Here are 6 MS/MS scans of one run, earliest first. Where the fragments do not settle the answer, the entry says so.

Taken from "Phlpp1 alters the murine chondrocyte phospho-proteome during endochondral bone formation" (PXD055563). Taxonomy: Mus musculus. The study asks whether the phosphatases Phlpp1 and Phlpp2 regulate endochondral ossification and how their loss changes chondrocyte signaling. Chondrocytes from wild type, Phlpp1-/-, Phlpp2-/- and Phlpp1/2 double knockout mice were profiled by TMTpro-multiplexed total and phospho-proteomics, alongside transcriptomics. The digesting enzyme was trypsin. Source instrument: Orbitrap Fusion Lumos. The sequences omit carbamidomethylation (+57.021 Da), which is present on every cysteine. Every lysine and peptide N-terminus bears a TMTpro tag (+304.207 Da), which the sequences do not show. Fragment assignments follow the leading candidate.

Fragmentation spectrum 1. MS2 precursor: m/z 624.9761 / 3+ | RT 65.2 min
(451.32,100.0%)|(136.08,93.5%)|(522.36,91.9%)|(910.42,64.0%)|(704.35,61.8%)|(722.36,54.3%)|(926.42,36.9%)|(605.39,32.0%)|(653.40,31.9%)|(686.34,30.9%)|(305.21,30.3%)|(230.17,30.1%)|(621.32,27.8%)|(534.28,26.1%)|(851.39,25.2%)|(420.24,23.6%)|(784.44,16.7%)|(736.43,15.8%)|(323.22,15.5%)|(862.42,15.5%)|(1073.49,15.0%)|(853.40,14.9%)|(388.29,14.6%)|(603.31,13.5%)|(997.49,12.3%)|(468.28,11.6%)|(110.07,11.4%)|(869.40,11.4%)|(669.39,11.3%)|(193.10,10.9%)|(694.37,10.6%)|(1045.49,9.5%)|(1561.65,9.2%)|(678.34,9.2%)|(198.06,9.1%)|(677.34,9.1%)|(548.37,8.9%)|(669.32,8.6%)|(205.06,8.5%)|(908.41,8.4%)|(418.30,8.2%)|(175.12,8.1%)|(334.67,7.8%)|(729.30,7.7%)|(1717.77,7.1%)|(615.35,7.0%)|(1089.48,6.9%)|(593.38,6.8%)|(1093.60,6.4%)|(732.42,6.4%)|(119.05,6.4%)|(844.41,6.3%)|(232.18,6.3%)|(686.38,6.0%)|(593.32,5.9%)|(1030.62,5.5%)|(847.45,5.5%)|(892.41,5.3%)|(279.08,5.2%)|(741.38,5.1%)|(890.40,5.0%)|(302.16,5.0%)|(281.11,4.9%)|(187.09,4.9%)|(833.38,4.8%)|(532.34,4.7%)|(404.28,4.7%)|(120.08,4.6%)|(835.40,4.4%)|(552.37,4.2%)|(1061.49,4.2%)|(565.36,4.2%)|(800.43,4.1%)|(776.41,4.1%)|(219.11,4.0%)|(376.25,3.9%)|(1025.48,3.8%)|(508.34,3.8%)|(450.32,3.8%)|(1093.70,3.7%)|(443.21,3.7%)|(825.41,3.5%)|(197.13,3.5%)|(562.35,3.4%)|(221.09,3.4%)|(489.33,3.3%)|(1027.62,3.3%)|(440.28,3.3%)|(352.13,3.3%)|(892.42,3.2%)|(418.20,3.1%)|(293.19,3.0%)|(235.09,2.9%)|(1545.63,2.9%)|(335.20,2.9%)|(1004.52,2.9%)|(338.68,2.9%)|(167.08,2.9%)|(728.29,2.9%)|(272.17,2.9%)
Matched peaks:
y_1 +K	451.32
y_2 +A	522.36
y_3 +M	653.40
y_4 +M	784.44
y_6 +GY	1004.52
b_1 +D	420.24
b_2 +N	534.28
b_3 +S	621.32
b_4 +T	722.36
b_5 +M[Oxidation]	869.40
b_6 +G	926.42
b_7 +Y	1089.48
b_3-H2O	603.31
b_4-H2O	704.35
b_5-H2O	851.39
b_6-CH4SO	862.42
b_6-H2O	908.41
b_7-CH4SO	1025.48
a_3	593.32
a_4	694.37
a_7	1061.49
internal GY-CO	193.10
internal M[Oxidation]G	205.06
internal GY	221.09
internal GYM	352.13
Imm-Y	136.08
tag ion	305.21
Shortlist:
- DNSTM[Oxidation]GYMMAK (confidence 0.45)
- DNSTMGYMM[Oxidation]AK (confidence 0.35)
- DNSTMGYM[Oxidation]MAK (confidence 0.20)
These differ only in where the modification sits.
Species: Mus musculus

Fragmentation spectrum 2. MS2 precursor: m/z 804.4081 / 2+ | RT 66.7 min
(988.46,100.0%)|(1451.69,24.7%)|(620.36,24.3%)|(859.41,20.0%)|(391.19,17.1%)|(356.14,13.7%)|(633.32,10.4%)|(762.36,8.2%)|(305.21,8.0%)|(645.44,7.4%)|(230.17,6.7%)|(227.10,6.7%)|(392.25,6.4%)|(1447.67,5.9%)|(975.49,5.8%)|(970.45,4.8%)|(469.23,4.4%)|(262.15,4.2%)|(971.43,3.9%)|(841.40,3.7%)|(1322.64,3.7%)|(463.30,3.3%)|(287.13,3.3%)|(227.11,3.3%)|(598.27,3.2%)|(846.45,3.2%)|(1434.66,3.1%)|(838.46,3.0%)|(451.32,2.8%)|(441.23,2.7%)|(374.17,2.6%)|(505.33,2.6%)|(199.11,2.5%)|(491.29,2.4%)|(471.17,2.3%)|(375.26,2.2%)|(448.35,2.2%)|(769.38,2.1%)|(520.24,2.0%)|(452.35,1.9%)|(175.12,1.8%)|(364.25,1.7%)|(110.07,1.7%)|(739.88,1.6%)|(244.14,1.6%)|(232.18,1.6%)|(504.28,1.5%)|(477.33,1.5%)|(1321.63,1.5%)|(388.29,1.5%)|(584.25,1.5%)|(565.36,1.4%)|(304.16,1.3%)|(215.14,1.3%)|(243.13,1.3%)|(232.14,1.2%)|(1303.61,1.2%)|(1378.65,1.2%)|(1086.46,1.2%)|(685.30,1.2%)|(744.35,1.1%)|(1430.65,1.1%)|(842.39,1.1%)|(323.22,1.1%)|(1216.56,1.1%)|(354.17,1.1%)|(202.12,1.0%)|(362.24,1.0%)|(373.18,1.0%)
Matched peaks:
y_2 +RE	304.16
y_3 +S	391.19
y_4 +E	520.24
y_10	1216.56
b_1 +S	392.25
b_2 +I	505.33
y_2-NH3	287.13
y_3-H2O	373.18
y_3-NH3	374.17
y_9-NH3	1086.46
a_1	364.25
a_2	477.33
tag ion	305.21
Shortlist:
- SIEPEEVESRE (confidence 0.90)
Precursor error: +0.3 ppm
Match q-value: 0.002

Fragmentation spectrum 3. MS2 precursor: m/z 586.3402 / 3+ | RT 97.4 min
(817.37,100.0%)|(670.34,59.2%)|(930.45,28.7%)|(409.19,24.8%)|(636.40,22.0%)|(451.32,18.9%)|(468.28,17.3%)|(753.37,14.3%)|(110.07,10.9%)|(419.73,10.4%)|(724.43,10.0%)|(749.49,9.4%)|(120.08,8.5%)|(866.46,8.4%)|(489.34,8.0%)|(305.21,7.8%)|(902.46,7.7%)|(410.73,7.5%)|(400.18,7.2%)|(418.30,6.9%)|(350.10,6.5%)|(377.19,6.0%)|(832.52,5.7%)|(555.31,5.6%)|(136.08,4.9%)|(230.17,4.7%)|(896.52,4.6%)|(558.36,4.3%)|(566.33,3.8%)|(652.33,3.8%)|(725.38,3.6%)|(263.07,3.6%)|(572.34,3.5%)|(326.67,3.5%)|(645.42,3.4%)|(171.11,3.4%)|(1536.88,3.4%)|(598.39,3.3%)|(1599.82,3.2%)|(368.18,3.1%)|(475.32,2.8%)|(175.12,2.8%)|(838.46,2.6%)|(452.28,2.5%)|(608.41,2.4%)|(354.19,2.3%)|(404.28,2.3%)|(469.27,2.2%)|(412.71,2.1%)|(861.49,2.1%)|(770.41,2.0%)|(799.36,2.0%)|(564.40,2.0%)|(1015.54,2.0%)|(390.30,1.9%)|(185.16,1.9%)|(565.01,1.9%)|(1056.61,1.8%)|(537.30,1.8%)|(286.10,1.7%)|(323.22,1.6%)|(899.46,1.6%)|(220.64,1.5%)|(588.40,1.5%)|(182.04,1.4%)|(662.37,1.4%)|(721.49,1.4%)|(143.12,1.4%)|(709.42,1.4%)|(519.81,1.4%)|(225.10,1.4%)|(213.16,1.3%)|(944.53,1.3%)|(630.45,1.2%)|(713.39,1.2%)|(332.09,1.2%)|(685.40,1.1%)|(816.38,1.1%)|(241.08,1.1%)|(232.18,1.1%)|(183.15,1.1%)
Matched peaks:
y_1 +K	451.32
y_3 +SW	724.43
y_4 +H	861.49
b_1 +L	418.30
b_2 +A	489.34
b_3 +F	636.40
b_4 +L	749.49
b_5 +M[Oxidation]	896.52
y_5-CH4SO	944.53
b_5-CH4SO	832.52
b_7-CH4SO	1056.61
a_1	390.30
a_3	608.41
a_4	721.49
p-CH4SO³⁺	565.01
Imm-H	110.07
Imm-F	120.08
tag ion	305.21
Shortlist:
- LAFLM[Oxidation]HSWK (confidence 0.99)
Precursor error: -0.2 ppm
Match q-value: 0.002
Species: Mus musculus

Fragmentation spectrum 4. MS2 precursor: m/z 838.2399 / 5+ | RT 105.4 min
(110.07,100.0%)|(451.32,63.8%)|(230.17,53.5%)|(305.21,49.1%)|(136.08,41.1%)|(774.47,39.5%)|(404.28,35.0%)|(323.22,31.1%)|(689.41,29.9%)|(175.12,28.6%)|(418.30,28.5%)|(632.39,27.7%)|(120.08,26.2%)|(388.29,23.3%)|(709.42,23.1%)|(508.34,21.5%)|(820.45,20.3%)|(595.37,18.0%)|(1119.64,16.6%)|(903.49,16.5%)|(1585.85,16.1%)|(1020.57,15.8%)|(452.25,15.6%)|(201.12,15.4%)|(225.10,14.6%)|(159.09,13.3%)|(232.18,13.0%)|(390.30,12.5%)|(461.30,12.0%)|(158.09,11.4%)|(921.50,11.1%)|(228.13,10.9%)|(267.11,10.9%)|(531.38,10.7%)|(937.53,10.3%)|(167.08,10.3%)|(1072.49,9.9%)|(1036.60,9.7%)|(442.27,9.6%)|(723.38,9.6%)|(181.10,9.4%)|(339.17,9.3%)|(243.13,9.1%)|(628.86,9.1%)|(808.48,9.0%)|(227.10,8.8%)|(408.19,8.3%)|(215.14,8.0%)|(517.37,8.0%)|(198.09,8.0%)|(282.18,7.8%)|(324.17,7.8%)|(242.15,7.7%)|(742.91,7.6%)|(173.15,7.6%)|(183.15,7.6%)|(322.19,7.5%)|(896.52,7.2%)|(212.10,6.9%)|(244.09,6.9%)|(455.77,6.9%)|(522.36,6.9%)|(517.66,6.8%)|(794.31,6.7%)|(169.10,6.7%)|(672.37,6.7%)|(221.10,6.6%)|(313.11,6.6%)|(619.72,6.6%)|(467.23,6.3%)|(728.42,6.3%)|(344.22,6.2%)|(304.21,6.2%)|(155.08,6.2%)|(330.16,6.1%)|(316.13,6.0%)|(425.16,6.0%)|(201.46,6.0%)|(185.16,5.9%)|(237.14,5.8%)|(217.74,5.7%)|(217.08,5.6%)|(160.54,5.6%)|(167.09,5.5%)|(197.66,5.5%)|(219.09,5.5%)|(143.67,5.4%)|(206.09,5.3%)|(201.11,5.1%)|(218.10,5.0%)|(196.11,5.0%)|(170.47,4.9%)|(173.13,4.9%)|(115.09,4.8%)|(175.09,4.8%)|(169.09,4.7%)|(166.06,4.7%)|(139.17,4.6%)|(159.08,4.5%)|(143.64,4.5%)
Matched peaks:
y_1 +K	451.32
y_2 +G	508.34
y_3 +S	595.37
y_4 +N	709.42
y_5 +V	808.48
b_1 +V	404.28
b_2 +L	517.37
b_3 +D	632.39
b_4 +G	689.41
b_5 +M	820.45
b_6 +T	921.50
b_7 +V	1020.57
b_8 +V	1119.64
b_9²⁺ +H	628.86
b_10²⁺ +S	672.37
b_12 +IE	1585.85
b_6-H2O	903.49
internal VHS	324.17
internal SIE	330.16
internal HSIE	467.23
Imm-H	110.07
tag ion	305.21
Shortlist:
- VLDGMTVVHSIELQATDGHDRPLTDCTIVNSGK (confidence 0.99)
Precursor error: -0.4 ppm
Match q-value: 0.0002
Species: Mus musculus

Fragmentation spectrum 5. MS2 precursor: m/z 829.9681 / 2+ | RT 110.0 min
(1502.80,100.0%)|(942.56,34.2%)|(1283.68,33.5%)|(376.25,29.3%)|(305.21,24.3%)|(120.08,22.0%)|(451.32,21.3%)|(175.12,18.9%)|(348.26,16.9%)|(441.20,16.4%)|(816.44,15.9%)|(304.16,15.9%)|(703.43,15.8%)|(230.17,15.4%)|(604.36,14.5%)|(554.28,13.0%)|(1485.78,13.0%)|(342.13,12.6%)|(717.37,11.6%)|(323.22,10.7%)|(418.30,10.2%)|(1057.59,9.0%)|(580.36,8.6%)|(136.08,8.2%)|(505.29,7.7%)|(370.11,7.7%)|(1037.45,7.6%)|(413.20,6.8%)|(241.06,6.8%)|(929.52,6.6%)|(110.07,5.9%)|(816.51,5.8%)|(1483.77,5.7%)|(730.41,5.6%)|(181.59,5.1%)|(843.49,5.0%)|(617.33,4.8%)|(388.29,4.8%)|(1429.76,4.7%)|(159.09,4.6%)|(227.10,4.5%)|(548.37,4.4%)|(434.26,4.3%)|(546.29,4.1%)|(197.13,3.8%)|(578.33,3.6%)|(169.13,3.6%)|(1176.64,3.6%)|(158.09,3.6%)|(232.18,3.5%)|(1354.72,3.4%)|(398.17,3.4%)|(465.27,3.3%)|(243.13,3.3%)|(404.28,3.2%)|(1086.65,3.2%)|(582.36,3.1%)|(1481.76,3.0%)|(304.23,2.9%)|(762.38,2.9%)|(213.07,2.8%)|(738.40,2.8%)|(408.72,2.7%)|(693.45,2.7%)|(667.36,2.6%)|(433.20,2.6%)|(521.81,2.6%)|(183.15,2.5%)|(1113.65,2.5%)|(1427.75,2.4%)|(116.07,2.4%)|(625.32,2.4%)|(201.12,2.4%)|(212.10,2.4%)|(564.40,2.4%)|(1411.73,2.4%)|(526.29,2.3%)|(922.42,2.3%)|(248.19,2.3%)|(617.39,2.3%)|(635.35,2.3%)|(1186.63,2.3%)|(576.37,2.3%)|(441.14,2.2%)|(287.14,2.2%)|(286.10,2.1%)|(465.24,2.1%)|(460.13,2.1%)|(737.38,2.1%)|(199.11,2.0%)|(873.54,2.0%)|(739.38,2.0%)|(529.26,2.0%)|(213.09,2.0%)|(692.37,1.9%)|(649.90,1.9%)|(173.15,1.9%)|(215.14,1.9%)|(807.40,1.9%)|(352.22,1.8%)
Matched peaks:
y_1 +R	175.12
y_2 +E	304.16
y_3 +E	433.20
y_4 +L	546.29
y_5 +A	617.33
y_6 +L	730.41
y_7 +I	843.49
y_8 +V	942.56
y_9 +D	1057.59
y_10 +E	1186.63
y_11 +P	1283.68
b_1 +A	376.25
b_4 +PED	717.37
b_5 +V	816.44
b_6 +I	929.52
b_8 +LA	1113.65
y_1-NH3	158.09
y_2-NH3	287.14
y_4-NH3	529.26
a_1	348.26
internal PED	342.13
internal PEDV	441.20
internal PEDVI	554.28
internal PEDVIL	667.36
tag ion	305.21
Shortlist:
- APEDVILALEER (confidence 0.99)
Precursor error: +0.3 ppm
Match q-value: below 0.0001
Species: Mus musculus

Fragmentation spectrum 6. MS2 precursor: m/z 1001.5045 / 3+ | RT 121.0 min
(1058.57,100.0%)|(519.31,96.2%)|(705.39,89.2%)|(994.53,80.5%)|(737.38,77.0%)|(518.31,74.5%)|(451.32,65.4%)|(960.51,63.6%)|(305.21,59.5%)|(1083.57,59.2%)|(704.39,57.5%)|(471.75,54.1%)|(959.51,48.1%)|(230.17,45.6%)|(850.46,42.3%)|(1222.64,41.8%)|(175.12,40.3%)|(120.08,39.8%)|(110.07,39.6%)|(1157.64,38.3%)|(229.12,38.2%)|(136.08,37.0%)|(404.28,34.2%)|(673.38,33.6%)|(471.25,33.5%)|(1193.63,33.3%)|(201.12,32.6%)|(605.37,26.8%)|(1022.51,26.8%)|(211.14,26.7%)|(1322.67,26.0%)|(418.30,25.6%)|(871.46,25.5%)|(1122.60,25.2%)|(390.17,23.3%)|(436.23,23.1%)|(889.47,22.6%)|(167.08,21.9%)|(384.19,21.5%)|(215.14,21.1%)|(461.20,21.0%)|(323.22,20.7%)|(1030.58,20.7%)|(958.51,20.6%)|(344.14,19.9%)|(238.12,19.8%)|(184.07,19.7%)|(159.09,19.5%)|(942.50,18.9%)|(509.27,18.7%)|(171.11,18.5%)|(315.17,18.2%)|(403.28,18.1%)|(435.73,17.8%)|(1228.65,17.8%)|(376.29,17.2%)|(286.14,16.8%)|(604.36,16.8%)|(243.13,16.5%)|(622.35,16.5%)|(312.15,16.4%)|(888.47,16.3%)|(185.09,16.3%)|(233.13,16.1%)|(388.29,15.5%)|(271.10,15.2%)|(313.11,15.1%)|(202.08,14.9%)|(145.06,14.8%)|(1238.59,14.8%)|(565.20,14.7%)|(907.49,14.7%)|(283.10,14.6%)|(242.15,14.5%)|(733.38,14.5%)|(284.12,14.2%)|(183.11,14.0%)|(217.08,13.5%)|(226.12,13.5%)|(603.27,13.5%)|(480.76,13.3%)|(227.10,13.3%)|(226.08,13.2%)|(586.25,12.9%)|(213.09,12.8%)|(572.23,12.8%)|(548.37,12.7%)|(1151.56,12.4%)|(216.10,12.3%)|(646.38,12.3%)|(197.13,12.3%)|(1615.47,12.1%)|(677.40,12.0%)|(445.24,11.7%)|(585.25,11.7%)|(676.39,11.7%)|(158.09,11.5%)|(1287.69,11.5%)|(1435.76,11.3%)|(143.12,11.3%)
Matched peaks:
y_1 +R	175.12
y_5	605.37
y_8 +PYE	994.53
y_9 +Q	1122.60
y_10 +A	1193.63
y_11 +E	1322.67
y_12 +L	1435.76
b_2 +GM[Oxidation]	509.27
b_3 +L	622.35
b_4 +D	737.38
b_5 +I	850.46
b_6 +G	907.49
b_7 +D	1022.51
b_8 +E	1151.56
b_9 +S	1238.59
y_1-NH3	158.09
b_4-CH4SO	673.38
b_6-H2O	889.47
b_7-CH4SO	958.51
internal DIG	286.14
internal PYE	390.17
internal PYEA	461.20
Imm-F	120.08
Imm-Y	136.08
tag ion	305.21
Shortlist:
- GM[Oxidation]LDIGDESLTDLEAQPYEAVFLR (confidence 0.99)
Precursor error: +0.1 ppm
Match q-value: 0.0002
Species: Mus musculus